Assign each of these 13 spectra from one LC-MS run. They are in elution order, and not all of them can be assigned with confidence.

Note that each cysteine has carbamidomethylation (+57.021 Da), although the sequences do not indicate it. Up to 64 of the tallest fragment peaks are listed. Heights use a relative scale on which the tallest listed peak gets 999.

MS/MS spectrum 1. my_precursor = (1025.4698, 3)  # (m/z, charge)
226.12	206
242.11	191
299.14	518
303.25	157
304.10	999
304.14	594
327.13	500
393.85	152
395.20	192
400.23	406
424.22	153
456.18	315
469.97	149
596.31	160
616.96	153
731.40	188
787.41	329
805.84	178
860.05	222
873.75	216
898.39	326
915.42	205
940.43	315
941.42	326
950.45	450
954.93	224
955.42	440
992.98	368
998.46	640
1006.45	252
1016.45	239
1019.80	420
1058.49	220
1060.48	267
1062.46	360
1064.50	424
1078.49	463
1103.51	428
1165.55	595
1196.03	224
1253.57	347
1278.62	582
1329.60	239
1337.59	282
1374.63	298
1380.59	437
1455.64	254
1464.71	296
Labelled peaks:
int. PQ	226.12
a(2)	299.14
b(2)	327.13
int. KEH	395.20
y(3)	400.23
b(3)	456.18
y(5)-17	596.31
y(7)	787.41
b(13)^2+	898.39
b(7)	941.42
y(8)	950.45
b(14)^2+	954.93
b(14)^2+ isotope	955.42
y(16)^2+	998.46
y(17)-17^2+	1058.49
b(8)-18	1060.48
b(16)^2+	1062.46
y(9)	1064.50
b(8)	1078.49
y(10)	1165.55
b(21)^2+	1337.59
y(12)	1464.71
Likeliest peptide: YYELDKEHPHCHWLTNYSSNVPQR selected as M+1
How sure: strong
Not ruled out: none found
Formula: C137H193N39O41S

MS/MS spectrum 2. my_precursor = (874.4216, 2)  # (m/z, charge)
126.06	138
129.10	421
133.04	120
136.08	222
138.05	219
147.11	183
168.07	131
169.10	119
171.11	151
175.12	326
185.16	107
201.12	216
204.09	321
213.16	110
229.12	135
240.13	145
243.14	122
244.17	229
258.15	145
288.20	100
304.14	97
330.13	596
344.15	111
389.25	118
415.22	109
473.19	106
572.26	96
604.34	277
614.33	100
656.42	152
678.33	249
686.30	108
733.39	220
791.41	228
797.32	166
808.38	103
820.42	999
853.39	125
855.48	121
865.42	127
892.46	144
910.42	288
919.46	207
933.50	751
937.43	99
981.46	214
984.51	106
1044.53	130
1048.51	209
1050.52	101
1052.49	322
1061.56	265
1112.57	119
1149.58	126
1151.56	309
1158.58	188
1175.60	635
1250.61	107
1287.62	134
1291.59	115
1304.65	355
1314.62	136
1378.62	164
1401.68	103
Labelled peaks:
y(1)	175.12
int. LS	201.12
int. DL	229.12
int. LE	243.14
y(2)	288.20
b(3)	330.13
int. DDL	344.15
y(3)	389.25
int. DDLE	473.19
b(5)	572.26
y(5)	604.34
b(6)	686.30
y(6)	733.39
y(7)	820.42
precursor-17^2+	865.42
b(8)-17	910.42
y(8)	933.50
y(9)-17	1044.53
y(9)	1061.56
y(10)-17	1158.58
y(10)	1175.60
y(11)-17	1287.62
y(11)	1304.65
Likeliest peptide: VDDLENQLSESQTIR selected as M+1
How sure: strong
Not ruled out: none found
Formula: C71H119N21O30
Source protein: Uncharacterized protein (pdam_00001020, A0A3M6T680)

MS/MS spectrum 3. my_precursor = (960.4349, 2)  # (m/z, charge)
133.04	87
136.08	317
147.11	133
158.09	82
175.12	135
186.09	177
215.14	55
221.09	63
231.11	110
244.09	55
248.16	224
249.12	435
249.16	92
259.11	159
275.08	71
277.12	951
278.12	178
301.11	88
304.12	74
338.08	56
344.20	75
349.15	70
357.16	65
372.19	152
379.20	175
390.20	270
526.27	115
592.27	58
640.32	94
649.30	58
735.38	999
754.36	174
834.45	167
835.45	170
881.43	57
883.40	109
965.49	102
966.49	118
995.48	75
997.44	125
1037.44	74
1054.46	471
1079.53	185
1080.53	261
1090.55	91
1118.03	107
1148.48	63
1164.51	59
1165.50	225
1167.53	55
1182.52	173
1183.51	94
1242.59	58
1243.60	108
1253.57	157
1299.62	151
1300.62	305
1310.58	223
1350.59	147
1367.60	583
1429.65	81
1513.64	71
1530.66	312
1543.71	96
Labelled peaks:
Imm-C(cam)	133.04
Imm-Y	136.08
y(1)-17	158.09
y(1)	175.12
b(2)	215.14
b(3)-18	357.16
y(7)	735.38
y(8)	834.45
y(8) isotope	835.45
y(9)	965.49
y(9) isotope	966.49
y(10)	1079.53
y(10) isotope	1080.53
y(11)	1242.59
y(11) isotope	1243.60
y(12)	1299.62
y(12) isotope	1300.62
y(14)	1543.71
Likeliest peptide: ITCN(+0.98)EGYNMVPASSAFR selected as M+2
How sure: weak
Not ruled out: ITCNEGYNMVPASSAFR selected as M+3 [very weak]
Deamidation and a 13C precursor both add about 1 Da.

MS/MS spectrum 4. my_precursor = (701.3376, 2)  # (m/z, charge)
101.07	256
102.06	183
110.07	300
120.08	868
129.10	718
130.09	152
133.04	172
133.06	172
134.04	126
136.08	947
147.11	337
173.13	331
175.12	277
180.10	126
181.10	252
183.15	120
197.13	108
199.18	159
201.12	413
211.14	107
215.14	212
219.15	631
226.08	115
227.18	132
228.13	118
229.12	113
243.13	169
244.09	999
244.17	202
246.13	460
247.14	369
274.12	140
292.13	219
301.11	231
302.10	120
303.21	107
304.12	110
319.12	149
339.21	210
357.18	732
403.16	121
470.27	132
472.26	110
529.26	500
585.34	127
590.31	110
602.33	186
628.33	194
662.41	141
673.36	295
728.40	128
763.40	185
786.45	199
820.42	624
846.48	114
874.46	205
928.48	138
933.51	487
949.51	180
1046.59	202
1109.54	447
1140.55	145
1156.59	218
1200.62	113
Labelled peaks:
Imm-Q	101.07
Imm-E	102.06
Imm-C(cam)	133.04
Imm-Y	136.08
y(1)	175.12
b(2)-18	274.12
b(2)	292.13
y(5)	602.33
y(6)	673.36
y(7)	786.45
y(8)	949.51
y(9)	1109.54
Likeliest peptide: YQCYLAALENR selected as M+1
How sure: strong
Not ruled out: none found
Formula: C61H93N17O19S

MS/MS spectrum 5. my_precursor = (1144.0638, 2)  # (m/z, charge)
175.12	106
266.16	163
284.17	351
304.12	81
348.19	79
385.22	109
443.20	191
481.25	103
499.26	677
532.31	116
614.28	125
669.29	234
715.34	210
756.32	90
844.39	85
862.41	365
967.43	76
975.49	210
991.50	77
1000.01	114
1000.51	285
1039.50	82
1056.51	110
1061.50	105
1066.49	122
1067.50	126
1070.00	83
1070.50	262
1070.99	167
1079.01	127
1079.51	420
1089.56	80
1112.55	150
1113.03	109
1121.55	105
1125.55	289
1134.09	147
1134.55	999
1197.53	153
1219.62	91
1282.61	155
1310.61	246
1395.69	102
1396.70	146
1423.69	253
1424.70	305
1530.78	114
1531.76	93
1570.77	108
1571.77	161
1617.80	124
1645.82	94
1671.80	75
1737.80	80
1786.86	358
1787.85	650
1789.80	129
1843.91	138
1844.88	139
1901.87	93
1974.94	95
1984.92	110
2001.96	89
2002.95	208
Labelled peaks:
y(2)-18	266.16
y(2)	284.17
y(3)	385.22
b(4)	443.20
y(5)-18	481.25
y(5)	499.26
y(6)	614.28
b(6)	669.29
y(7)	715.34
b(7)	756.32
y(8)-18	844.39
y(8)	862.41
b(9)	967.43
y(9)	975.49
y(18)-17^2+	991.50
y(18)^2+	1000.01
y(18)^2+ isotope	1000.51
b(20)-17^2+	1061.50
b(10)	1066.49
b(10) isotope	1067.50
b(20)^2+	1070.00
b(20)^2+ isotope	1070.50
precursor-17^2+	1134.55
b(11)	1197.53
y(11)	1219.62
b(12)	1310.61
b(13)	1423.69
b(13) isotope	1424.70
b(14)	1570.77
b(14) isotope	1571.77
b(15)	1671.80
b(16)	1786.86
b(19)-17	1984.92
b(19)	2001.96
b(19) isotope	2002.95
Likeliest peptide: NGDRPESPNVMIIFTDGGTHK selected as M+2
How sure: very strong
Not ruled out: none found
Formula: C97H153N29O33S

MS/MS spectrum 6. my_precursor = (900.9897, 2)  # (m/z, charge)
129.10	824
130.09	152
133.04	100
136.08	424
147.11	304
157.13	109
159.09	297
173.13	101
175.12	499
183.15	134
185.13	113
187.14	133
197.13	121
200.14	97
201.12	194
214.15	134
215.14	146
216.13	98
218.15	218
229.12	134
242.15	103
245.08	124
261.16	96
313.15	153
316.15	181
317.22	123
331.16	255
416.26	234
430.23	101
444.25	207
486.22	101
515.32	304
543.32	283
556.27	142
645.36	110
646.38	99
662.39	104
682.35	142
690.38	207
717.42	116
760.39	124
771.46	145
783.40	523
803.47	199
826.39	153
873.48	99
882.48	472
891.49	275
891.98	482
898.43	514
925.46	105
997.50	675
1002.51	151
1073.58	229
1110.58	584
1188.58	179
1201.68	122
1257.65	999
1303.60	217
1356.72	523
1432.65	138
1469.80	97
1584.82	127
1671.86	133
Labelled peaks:
Imm-Y	136.08
int. SL-28	173.13
y(1)	175.12
int. SL	201.12
b(2)	216.13
int. DI	229.12
int. FL	261.16
b(3)-18	313.15
int. SDI	316.15
b(3)	331.16
b(4)	444.25
a(5)	515.32
b(5)	543.32
a(6)	662.39
y(6)	682.35
b(6)	690.38
y(7)	783.40
b(7)	803.47
y(8)	898.43
y(9)	997.50
y(10)	1110.58
y(11)	1257.65
y(12)	1356.72
y(13)	1469.80
y(14)	1584.82
y(15)	1671.86
Likeliest peptide: KSDIVFLVDTSGSLYR selected as M+1
How sure: strong
Not ruled out: none found
Formula: C81H130N20O26

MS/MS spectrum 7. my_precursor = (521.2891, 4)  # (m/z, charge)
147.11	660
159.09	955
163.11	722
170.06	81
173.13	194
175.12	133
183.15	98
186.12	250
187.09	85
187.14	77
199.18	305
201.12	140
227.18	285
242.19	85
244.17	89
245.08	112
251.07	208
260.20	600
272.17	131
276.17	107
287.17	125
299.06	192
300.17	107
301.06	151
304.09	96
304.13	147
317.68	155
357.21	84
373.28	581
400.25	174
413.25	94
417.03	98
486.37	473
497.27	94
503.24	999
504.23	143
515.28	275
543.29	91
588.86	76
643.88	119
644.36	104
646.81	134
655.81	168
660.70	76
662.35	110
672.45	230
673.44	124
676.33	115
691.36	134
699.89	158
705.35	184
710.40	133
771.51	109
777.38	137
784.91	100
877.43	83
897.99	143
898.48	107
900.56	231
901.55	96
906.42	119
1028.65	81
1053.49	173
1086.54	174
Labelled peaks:
y(1)	147.11
Imm-W	159.09
int. GK	186.12
y(3)^2+	187.14
int. IL-28	199.18
int. IL	227.18
y(2)-18	242.19
int. DE	245.08
y(2)	260.20
int. WI-28	272.17
int. FK	276.17
b(3)	287.17
int. WI	300.17
int. KLD	357.21
y(3)	373.28
b(4)	400.25
int. WIL	413.25
y(4)	486.37
b(5)-18	497.27
b(5)	515.28
y(10)-18^2+	643.88
b(11)-18^2+	646.81
b(11)^2+	655.81
y(16)^3+	660.70
b(6)	662.35
y(5)	672.45
b(12)^2+	705.35
y(11)^2+	710.40
y(6)	771.51
b(7)	777.38
y(14)^2+	897.99
y(7)	900.56
b(8)	906.42
y(8)	1028.65
b(9)	1053.49
Likeliest peptide: TGKLDFDEFKEVWILIK selected as M+1
How sure: very strong
Not ruled out: none found
Formula: C100H153N21O27
Source protein: Calpain 9 (PMEA_00035634, A0AAU9Y0C7)

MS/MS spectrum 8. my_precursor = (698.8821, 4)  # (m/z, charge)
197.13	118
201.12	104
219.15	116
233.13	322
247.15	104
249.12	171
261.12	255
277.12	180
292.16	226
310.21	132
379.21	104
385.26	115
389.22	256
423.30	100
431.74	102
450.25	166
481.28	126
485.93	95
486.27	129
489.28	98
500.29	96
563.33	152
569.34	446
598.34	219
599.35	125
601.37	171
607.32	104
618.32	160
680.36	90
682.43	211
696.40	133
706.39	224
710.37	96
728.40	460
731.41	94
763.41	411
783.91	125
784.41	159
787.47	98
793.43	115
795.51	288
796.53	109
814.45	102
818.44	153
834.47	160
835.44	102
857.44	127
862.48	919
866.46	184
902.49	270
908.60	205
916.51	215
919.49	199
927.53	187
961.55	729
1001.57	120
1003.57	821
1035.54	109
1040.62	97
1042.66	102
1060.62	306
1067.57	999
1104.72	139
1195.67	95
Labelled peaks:
int. VF-28	219.15
int. PY-28	233.13
int. VF	247.15
int. FE-28	249.12
int. PY	261.12
int. FE	277.12
int. YK	292.16
y(3)	379.21
int. PYK	389.22
b(8)^2+	431.74
y(4)	450.25
b(9)^2+	481.28
y(12)^3+	485.93
y(12)^3+ isotope	486.27
y(5)	563.33
y(10)^2+	598.34
b(5)	607.32
y(12)-64^2+	696.40
b(6)	706.39
y(6)	710.37
y(12)^2+	728.40
b(7)	763.41
y(13)-18^2+	783.91
y(13)-17^2+	784.41
y(7)	857.44
b(8)	862.48
y(14)^2+	866.46
b(16)-18^2+	902.49
b(9)	961.55
y(9)-64	1003.57
b(10)	1060.62
y(9)	1067.57
y(10)	1195.67
Likeliest peptide: LLHDQVGVVVFEPYKPLFM(+15.99)LAFGR selected as M+1
How sure: strong
Not ruled out: none found
Formula: C134H203N31O32S

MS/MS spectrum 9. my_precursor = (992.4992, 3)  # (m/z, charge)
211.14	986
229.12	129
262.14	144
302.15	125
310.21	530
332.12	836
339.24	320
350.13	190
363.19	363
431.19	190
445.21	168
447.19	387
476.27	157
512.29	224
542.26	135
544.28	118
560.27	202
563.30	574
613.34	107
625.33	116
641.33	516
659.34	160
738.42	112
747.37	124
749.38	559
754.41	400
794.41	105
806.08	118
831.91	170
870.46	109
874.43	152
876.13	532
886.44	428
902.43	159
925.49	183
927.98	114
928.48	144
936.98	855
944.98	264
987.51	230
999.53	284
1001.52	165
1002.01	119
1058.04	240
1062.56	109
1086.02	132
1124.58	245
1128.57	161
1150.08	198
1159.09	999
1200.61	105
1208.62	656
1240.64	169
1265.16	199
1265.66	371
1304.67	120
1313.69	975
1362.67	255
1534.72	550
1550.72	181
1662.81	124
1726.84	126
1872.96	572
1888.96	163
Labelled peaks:
int. PL	211.14
y(2)	262.14
int. VW(+15.99)	302.15
int. PLV	310.21
b(3)-18	332.12
int. PLK	339.24
b(3)	350.13
y(3)	363.19
int. VW(+15.99)E	431.19
int. W(+15.99)EL	445.21
b(4)	447.19
y(4)	476.27
int. PLVW(+15.99)	512.29
b(5)-18	542.26
int. LVW(+15.99)E	544.28
b(5)	560.27
y(5)	563.30
b(6)-18	641.33
b(6)	659.34
y(6)	749.38
int. PLVW(+15.99)EL	754.41
y(14)^2+	831.91
y(22)^3+	876.13
y(7)	886.44
y(16)-18^2+	927.98
y(16)-18^2+ isotope	928.48
y(16)^2+	936.98
y(8)	999.53
y(18)^2+	1058.04
y(9)	1128.57
y(19)-18^2+	1150.08
y(19)^2+	1159.09
y(20)^2+	1208.62
y(21)^2+	1265.16
y(21)^2+ isotope	1265.66
y(22)-18^2+	1304.67
b(11)	1313.69
y(11)	1362.67
y(13)	1534.72
y(14)	1662.81
y(16)	1872.96
Likeliest peptide: DSFPLVW(+15.99)ELPLKGDSFELHWSITDK
How sure: weak
Not ruled out: DSFPLVWELP(+15.99)LKGDSFELHWSITDK [very weak]
Same sequence; the site is what is uncertain.

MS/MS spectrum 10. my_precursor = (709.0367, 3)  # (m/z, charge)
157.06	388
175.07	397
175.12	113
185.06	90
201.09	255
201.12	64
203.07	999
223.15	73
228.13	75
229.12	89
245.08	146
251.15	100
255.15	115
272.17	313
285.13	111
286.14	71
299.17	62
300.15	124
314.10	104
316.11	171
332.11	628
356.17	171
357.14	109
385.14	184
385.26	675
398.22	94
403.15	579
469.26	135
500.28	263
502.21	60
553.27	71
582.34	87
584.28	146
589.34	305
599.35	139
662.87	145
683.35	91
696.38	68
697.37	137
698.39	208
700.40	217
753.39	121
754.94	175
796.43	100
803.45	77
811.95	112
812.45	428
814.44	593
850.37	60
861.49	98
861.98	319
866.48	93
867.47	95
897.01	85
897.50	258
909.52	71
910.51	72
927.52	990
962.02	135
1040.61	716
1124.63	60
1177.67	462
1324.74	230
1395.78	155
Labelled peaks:
a(2)	175.07
y(1)	175.12
b(2)-18	185.06
int. EA	201.09
b(2)	203.07
int. HI-28	223.15
int. LN	228.13
int. N(+0.98)L	229.12
int. DE	245.08
int. HI	251.15
y(2)-17	255.15
y(2)	272.17
int. AVN(+0.98)	286.14
int. EAV	300.15
b(3)-18	314.10
int. DEA	316.11
b(3)	332.11
int. AFH	356.17
b(4)-18	385.14
y(3)	385.26
int. FHI	398.22
b(4)	403.15
int. LAFH	469.26
y(4)	500.28
b(5)	502.21
y(10)^2+	589.34
y(5)	599.35
y(11)^2+	662.87
y(12)^2+	698.39
y(6)	700.40
y(13)^2+	754.94
y(7)-18	796.43
y(14)-18^2+	803.45
y(14)^2+	812.45
y(7)	814.44
y(15)^2+	861.98
y(16)^2+	897.50
y(8)-18	909.52
y(8)-17	910.51
y(8)	927.52
y(17)^2+	962.02
y(9)	1040.61
y(10)	1177.67
y(11)	1324.74
y(12)	1395.78
Likeliest peptide: SDEAVN(+0.98)LAFHILNTVDIPR
How sure: very strong
Not ruled out: none found
Formula: C94H149N25O31
Precursor error: +1.5 ppm

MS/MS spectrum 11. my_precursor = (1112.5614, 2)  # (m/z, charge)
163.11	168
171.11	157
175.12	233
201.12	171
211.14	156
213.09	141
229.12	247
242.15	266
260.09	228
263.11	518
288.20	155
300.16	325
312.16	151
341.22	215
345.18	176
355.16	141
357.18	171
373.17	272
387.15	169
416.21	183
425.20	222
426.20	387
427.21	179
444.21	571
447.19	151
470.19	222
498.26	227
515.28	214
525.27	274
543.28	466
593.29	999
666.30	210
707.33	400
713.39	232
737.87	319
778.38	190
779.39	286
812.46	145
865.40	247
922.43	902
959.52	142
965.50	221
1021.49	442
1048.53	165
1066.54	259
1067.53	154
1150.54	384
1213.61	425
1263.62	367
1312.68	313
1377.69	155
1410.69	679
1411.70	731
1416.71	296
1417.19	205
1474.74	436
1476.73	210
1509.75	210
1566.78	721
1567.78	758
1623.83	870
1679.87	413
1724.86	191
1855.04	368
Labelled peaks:
int. GL	171.11
int. EV-28	201.12
int. EV	229.12
int. GLA	242.15
b(3)	260.09
int. GLAV	341.22
a(4)	345.18
b(4)-18	355.16
int. DGLA	357.18
b(4)	373.17
a(5)	416.21
y(3)	425.20
b(5)-18	426.20
b(5)	444.21
int. PAYD	447.19
a(6)	515.28
b(6)-18	525.27
b(6)	543.28
y(5)	593.29
y(6)	707.33
b(8)	713.39
y(7)	778.38
b(9)	812.46
y(8)	865.40
y(9)	922.43
b(10)	959.52
y(10)	1021.49
y(11)	1150.54
y(12)	1263.62
y(13)	1410.69
y(13) isotope	1411.70
y(14)	1509.75
y(15)	1566.78
y(15) isotope	1567.78
y(16)	1679.87
Likeliest peptide: SDGLAVLGVFLEVGSANPAYDK selected as M+2
How sure: strong
Not ruled out: none found
Formula: C100H156N24O33

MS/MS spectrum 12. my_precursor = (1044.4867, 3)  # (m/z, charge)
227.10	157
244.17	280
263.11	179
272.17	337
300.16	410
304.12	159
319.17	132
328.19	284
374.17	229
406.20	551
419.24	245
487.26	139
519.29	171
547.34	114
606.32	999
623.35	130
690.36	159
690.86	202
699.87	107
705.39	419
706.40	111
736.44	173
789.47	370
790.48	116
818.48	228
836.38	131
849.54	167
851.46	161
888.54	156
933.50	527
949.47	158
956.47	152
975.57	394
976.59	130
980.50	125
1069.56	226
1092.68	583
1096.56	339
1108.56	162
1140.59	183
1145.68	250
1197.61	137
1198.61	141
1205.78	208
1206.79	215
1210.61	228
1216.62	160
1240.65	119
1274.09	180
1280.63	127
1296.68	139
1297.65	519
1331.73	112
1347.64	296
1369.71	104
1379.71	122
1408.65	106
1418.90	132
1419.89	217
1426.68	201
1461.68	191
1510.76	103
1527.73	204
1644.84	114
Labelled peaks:
b(3)	300.16
y(3)	319.17
int. DLV	328.19
int. PEF	374.17
y(4)	406.20
int. PEFI	487.26
y(5)	519.29
y(6)	606.32
y(7)	705.39
y(8)	818.48
b(7)	836.38
y(9)	933.50
b(8)	949.47
y(10)	1096.56
y(11)	1210.61
y(12)	1297.65
y(13)	1426.68
y(14)	1527.73
Likeliest peptide: AVEYPEFIFTEFETESNYDLVSISSGR selected as M+2
How sure: very strong
Not ruled out: none found
Formula: C142H205N31O49
Source protein: Sushi, von Willebrand factor type A, EGF and pentraxin domain-containing protein 1-like (PMEA_00032933, A0AAU9W4M3)

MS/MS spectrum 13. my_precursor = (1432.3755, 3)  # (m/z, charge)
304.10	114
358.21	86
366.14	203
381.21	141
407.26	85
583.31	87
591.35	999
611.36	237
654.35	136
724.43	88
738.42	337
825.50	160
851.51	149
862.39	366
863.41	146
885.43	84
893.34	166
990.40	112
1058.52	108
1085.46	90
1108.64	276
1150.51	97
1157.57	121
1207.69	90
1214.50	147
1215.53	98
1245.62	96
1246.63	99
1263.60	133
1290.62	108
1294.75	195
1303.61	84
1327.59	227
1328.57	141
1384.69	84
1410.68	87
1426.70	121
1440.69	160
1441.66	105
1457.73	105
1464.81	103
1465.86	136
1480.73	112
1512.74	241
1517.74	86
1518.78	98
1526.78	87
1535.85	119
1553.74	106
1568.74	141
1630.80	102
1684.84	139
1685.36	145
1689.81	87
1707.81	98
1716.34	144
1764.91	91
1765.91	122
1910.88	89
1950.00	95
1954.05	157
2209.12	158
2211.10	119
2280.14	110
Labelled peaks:
b(8)	862.39
b(10)	1058.52
y(8)	1085.46
b(11)	1157.57
y(9)	1214.50
y(21)^2+	1290.62
y(10)	1327.59
y(11)	1440.69
y(12)	1553.74
y(30)^2+	1716.34
y(31)-18^2+	1764.91
Likeliest peptide: FPSLNTSDPVVISGLADNVEEAKDQLLLLEEEYM(+15.99)QDVR selected as M+2
How sure: weak
Not ruled out: FPSLNTSDPVVISGLADNVEEAKDQ(+0.98)LLLLEEEYM(+15.99)QDVR selected as M+1 [very weak]; FPSLNTSDPVVISGLADN(+0.98)VEEAKDQLLLLEEEYM(+15.99)QDVR selected as M+1 [very weak]
Deamidation and a 13C precursor both add about 1 Da.

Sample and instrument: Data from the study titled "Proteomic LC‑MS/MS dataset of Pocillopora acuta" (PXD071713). Biological source: Pocillopora acuta. Pools of 10 larvae extracted with TFA and neutralised with Tris, reduced (TCEP), alkylated (chloroacetamide), trypsin-digested and C18-desalted. NanoLC on CSH C18 with a 45 min gradient, Q Exactive HF, positive ESI, Top20 DDA. Digestion was done with trypsin. Which instrument and fragmentation? Q Exactive HF and HCD.